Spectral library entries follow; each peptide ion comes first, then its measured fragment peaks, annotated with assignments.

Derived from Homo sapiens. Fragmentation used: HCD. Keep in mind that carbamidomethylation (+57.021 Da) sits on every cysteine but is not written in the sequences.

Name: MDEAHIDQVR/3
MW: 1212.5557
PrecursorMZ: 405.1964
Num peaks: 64
110.07 529 immonium H
120.08 191
129.10 191
130.09 98
133.09 394
136.08 188
147.11 93
158.09 87 y1-NH3
175.12 447 y1
177.11 184
181.13 66
195.15 71
199.18 847
201.07 94
209.10 214 AH internal
213.16 79
215.14 147
217.08 150 DE-CO internal
219.08 81 a2
227.18 320
245.08 235 DE internal
249.64 155
256.63 130
274.19 83 y2
283.18 74
320.14 89 EAH-H2O internal
327.20 623
338.15 71 EAH internal
384.21 802 y6++
389.19 162
399.20 66
401.22 84
402.25 443 y3
415.20 460
419.73 360 y7++
425.18 121
453.17 241 DEAH internal
467.23 104
475.25 294 y8-H2O++
484.25 112 y8++
489.25 76
494.24 157 HIDQ internal
498.27 394
505.58 77
512.25 312
517.28 885 y4
524.25 96
531.29 137
532.76 66 y9-H2O++
533.28 122
541.77 941 y9++
565.28 223
566.26 107
569.31 241
583.29 904
597.28 119
600.39 120
630.36 999 y5
678.36 266
694.36 130
696.38 233
698.33 89
767.42 318 y6
838.46 164 y7
Confidence: very high, 99%

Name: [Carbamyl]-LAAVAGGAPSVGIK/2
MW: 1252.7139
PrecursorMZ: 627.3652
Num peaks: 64
120.08 101
129.10 113 a1
130.09 23 y1-NH3
136.08 42
141.10 20
143.12 49 AV-CO internal
147.11 61 y1
155.12 24
157.10 163 b1
171.11 27 AV internal
175.12 50
183.11 36
185.13 34
186.09 19 AGG internal
197.13 25
200.14 480 a2
215.14 22
228.13 999 b2
235.11 27
242.11 28
242.15 40 AAV internal
244.17 24
253.12 38
256.17 38
257.12 25 AGGA internal
266.15 39 PSV-H2O internal
267.15 233
271.18 27 a3
284.16 31 PSV internal
295.14 100
299.17 702 b3
316.17 26
317.22 89 y3
330.18 22
341.18 85 PSVG internal
344.20 22
354.18 25
357.19 29
358.18 19
375.20 185
382.18 44
398.24 157 b4
416.29 66 y4
426.27 42
436.25 19
451.23 31
454.27 36 PSVGI internal
469.24 26
469.28 20 b5
512.28 18
522.27 38
523.26 18
540.28 27
597.30 19
600.37 280 y6
611.35 19
621.33 22
639.35 25
671.41 49 y7
728.43 75 y8
785.45 270 y9
815.37 27
856.49 339 y10
955.56 86 y11
Confidence: very high, 99%

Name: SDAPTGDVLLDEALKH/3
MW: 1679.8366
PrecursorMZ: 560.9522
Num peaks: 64
110.07 288 immonium H
115.05 243
120.08 240
129.10 318
131.08 86
141.10 74 AP-CO internal
156.08 786 y1
157.06 581
169.10 34 AP internal
171.11 111 PT-CO internal
175.07 374 a2
185.16 145 VL-CO internal
199.11 110 PT internal
201.09 34 EA internal
203.07 999 b2
213.16 76 VL internal
219.15 219
228.10 121
229.12 72 LD internal
231.12 35
242.19 95 LK internal
245.08 75 DE internal
247.14 86
256.09 72 b3-H2O
266.16 84 y2-H2O
272.12 63 GDV internal
274.10 318 b3
284.17 172 y2
290.17 66 y5-H2O++
316.11 272 DEA internal
325.15 83
345.18 83
353.14 89 b4-H2O
371.16 467 b4
373.17 35 TGDV internal
397.26 130 y3
429.20 208 LDEA internal
442.23 75
452.21 36
468.29 87 y4
469.77 35 y8++
469.92 35 y13+++
470.22 158 PTGDV internal
514.28 56
542.28 137
555.31 89
565.29 35
579.32 47
583.31 200 PTGDVL internal
597.34 162 y5
605.33 67 y11++
652.42 137
655.85 118 y12++
688.39 56
704.38 131 y13++
712.36 299 y6
740.40 70
811.42 33
825.45 277 y7
938.53 192 y8
1011.50 70
1037.60 36 y9
1038.59 33
1209.65 104 y11
Confidence: very high, 99%